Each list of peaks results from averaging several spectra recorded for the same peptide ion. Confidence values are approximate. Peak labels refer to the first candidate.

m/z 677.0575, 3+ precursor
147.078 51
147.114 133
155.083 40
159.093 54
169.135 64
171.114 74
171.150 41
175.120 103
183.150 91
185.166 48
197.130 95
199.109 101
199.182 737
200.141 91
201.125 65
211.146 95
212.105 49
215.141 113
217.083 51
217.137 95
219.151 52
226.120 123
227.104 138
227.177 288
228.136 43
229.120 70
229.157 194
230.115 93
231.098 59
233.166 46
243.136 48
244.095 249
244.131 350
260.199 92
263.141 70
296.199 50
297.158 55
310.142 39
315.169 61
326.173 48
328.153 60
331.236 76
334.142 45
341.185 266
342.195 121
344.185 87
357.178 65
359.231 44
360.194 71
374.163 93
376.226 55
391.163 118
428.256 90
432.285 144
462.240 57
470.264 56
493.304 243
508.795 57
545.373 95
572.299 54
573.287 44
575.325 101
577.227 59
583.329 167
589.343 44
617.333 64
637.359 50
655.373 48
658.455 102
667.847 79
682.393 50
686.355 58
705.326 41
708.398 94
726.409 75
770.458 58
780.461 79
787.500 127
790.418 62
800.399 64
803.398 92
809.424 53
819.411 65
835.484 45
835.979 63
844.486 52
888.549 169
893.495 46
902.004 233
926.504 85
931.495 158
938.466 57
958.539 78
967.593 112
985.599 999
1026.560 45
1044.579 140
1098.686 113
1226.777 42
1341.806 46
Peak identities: 147.114 y1 +K, 260.199 y2 +L, 331.236 y3 +A, 432.285 y4 +T, 545.373 y5 +L, 658.455 y6 +L, 787.500 y7 +E, 888.549 y8 +T, 985.599 y9 +P, 493.304 y9++, 1098.686 y10 +I, 1226.777 y11 +K, 1341.806 y12 +D, 780.461 y14++ +FA, 844.486 y15++ +Q, 902.004 y16++ +D, 958.539 y17++ +L, 227.177 b2 +LL, 470.264 b4 +DQ, 617.333 b5 +F, 803.398 b7 +AD, 931.495 b8 +K, 1044.579 b9 +I, 967.593 y9-H2O, 835.484 y15-H2O++, 835.979 y15-NH3++, 893.495 y16-NH3++, 1026.560 b9-H2O, 199.182 a2, 589.343 a5, 171.114 int(PT-CO), 183.150 int(IP-CO), 197.130 int(LT-H2O), 199.109 int(PT), 201.125 int(LD-CO), 211.146 int(IP), 215.141 int(LT), 229.120 int(LD), 231.098 int(TE), 243.136 int(EL), 244.095 int(DQ), 244.131 int(DK), 310.142 int(PTE-H2O), 315.169 int(ADK), 326.173 int(TEL-H2O), 328.153 int(PTE), 334.142 int(FAD), 344.185 int(TEL), 357.178 int(LDQ), 391.163 int(DQF), 428.256 int(ADKI), 462.240 int(FADK), 655.373 int(PTELLT)
Top candidate: LLDQFADKIPTELLTALK
How sure: 0.99
Lower-ranked matches: none
Intensity explained: 66%

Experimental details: organism=Escherichia coli. Dissociation method: HCD.